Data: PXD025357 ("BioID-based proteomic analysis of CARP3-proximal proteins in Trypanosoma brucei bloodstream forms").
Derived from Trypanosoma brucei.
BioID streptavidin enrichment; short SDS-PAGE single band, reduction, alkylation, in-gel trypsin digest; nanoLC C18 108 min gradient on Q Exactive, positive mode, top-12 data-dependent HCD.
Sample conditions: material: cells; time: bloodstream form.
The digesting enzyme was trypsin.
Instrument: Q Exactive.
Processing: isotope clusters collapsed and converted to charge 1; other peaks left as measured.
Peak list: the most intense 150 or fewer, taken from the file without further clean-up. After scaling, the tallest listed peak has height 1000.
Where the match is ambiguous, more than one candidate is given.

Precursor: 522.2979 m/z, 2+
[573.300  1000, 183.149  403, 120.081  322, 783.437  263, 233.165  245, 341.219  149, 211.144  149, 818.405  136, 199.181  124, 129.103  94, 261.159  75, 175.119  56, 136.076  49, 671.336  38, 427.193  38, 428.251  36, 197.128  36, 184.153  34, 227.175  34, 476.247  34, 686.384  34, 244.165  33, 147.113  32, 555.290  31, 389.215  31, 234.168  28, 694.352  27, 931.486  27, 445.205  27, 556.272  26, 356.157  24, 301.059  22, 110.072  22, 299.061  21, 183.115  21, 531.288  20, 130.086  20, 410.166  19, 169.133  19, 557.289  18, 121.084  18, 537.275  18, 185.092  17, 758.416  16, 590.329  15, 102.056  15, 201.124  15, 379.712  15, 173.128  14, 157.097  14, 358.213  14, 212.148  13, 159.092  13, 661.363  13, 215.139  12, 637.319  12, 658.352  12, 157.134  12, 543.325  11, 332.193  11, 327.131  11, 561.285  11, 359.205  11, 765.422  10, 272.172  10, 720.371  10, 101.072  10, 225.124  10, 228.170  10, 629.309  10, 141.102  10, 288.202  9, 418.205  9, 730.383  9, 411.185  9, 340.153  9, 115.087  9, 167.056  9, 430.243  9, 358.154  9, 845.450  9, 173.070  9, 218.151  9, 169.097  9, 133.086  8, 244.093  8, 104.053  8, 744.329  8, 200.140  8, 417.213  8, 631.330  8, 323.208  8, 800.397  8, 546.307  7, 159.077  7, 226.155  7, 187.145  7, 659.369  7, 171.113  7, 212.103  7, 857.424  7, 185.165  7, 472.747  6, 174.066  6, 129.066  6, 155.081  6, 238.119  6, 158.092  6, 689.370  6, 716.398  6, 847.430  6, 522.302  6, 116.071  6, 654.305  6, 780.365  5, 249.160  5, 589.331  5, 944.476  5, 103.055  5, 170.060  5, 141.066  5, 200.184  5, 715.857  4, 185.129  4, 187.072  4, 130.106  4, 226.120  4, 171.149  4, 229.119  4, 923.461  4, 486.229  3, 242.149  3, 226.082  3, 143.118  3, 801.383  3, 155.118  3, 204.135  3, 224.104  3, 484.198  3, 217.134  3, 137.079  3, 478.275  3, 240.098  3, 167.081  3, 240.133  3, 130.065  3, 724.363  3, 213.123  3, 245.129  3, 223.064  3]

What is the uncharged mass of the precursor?
It is 1042.581 Da, since (m/z − 1.00728) × 2 gives that value.

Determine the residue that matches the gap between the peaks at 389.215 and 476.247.
Here the gap is 87.032, a match for serine (S) with its residue mass of 87.032.

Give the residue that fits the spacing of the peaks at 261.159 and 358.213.
They sit 97.054 apart, and that matches proline (P) (residue mass 97.053).

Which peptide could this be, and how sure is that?
FLPIPSGNAK, 0.99

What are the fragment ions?
imm. F 120.081; imm. F M+1 121.084; y1-H2O 129.103; y1-NH3 130.086; y1-H2O M+1 130.106; y1 147.113; internal PS-CO 157.097; internal PS-H2O 167.081; internal LP-CO 183.149; internal LP-CO M+1 184.153; internal PS 185.092; y2-H2O 200.140; y2-NH3 201.124; internal LP 211.144; internal LP M+1 212.148; y2 218.151; a2 233.165; a2 M+1 234.168; b2 261.159; y3 332.193; internal PSGN 356.157; b3 358.213; y4 389.215; internal PSGNA 427.193; y5 476.247; p++ 522.302; y6-H2O 555.290; y6-NH3 556.272; y6 573.300; y7 686.384; y8-H2O 765.422; y8 783.437

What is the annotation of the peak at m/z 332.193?
The peak at m/z 332.193 is assigned to y3, which represents the last 3 residues (NAK), charge 1+.

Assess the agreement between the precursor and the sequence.
The calculated m/z is 522.2978, so the error is +0.1 ppm.